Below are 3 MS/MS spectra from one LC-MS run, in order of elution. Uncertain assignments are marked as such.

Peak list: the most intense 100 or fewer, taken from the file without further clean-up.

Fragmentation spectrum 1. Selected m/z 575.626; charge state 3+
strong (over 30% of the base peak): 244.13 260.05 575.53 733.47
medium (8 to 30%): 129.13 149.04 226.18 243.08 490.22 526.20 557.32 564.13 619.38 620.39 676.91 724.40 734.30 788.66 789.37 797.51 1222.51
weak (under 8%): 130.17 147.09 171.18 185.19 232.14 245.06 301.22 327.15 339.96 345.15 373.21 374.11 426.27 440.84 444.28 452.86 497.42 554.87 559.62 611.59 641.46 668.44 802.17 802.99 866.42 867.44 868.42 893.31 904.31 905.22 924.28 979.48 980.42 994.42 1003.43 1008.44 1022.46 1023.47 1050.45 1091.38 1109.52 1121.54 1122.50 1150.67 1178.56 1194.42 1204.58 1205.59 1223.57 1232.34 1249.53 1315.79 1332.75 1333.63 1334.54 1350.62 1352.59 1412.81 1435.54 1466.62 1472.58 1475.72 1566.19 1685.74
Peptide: MQLN[+0.9840]EELRHEVTPK (highly likely)
Cleavages seen: 10 of 13
Neutral mass: 1723.856 Da
Peak identities: y1-H2O 129.13, y1 147.09, y2-H2O 226.18, a2 232.14, b2-NH3 243.08, y2 244.13, b2 260.05, b3 373.21, y4 444.28, y8++ 490.22, y9++ 554.87, y10++ 619.38, b10++ 641.46, y11++ 676.91, y12-H2O++ 724.40, y12++ 733.47, y13-H2O++ 788.66, y13++ 797.51, y7 866.42, y7 iso1 867.44, y8 979.48, y8 iso1 980.42

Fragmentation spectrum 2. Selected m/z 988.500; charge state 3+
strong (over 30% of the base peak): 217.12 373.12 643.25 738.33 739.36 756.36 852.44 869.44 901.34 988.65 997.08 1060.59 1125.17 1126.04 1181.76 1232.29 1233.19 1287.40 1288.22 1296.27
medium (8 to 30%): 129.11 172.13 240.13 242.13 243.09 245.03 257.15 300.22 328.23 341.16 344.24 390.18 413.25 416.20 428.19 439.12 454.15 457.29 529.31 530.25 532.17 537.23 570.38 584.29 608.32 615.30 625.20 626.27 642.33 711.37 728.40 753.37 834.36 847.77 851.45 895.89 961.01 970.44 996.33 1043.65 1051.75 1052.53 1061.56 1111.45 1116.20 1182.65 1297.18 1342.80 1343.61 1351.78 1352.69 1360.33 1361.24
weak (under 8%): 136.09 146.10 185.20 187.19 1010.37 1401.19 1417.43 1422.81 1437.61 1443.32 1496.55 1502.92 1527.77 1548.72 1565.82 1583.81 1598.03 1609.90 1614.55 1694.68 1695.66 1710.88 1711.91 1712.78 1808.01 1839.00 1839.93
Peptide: MLQQTIEQALLEQGRITEKTN[+0.9840]QNFE (highly likely) / MLQQTIEQALLEQGRITEKTNQN[+0.9840]FE (less likely) / MLQQTIEQALLEQGRITEKTNQ[+0.9840]NFE (less likely)
Same sequence; the site is what is uncertain.
Cleavages seen: 17 of 24
Neutral mass: 2962.478 Da
Peak identities under the best match: b3++ 187.19, a2 217.12, b2 245.03, b3 373.12, y4 537.23, b5-H2O 584.29, y6 753.37, y14++ 847.77, b22+++ 852.44, y16++ 961.01, y17++ 996.33, y8 1010.37, b9 1043.65, y18-H2O++ 1051.75, y18++ 1060.59, y9 1111.45, y19-H2O++ 1116.20, y19++ 1125.17, y20++ 1181.76, y21++ 1232.29, y22++ 1296.27, y23++ 1360.33, y12 1437.61, y13-NH3 1548.72, b14 1583.81, y14 1694.68, y14 iso1 1695.66, y15 1808.01

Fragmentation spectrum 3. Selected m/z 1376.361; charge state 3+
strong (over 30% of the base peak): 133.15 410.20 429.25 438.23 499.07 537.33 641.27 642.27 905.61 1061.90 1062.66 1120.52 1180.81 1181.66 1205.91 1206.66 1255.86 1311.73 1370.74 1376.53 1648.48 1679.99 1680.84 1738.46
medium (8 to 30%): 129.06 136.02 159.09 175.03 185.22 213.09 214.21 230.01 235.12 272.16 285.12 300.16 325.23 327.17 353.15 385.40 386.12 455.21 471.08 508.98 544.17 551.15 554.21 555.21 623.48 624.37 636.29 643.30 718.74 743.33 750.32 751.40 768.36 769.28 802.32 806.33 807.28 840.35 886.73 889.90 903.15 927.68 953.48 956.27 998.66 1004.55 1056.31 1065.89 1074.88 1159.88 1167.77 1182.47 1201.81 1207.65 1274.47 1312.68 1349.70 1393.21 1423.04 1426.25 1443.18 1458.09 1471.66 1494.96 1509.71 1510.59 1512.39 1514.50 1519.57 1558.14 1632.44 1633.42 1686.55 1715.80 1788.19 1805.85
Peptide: QGVGLVVDPM[+15.9949]SLQYLVGGSVDYTEGLEGSRFIVTN[+0.9840]PNAK (more likely than not)
Neutral mass: 4126.061 Da
Peak identities: y1-H2O 129.06, Y immonium 136.02, b3 285.12, b4-NH3 325.23, y4 429.25, b5-NH3 438.23, b5 455.21, b6-NH3 537.33, y5 544.17, b6 554.21, y11++ 624.37, b7-NH3 636.29, b8-H2O 750.32, b8 768.36, b8 iso1 769.28, y8-NH3 840.35, y9 1004.55, b21++ 1065.89, y31+++ 1120.52, y23++ 1206.66, y24++ 1255.86, parent-H2O+++ 1370.74, y27++ 1458.09, y29++ 1558.14, b16 or y16-NH3 1715.80

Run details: The sample was digested using trypsin. Instrument used: Orbitrap Fusion. Fragmentation used: HCD. Fragment tolerance: 0.5 m/z.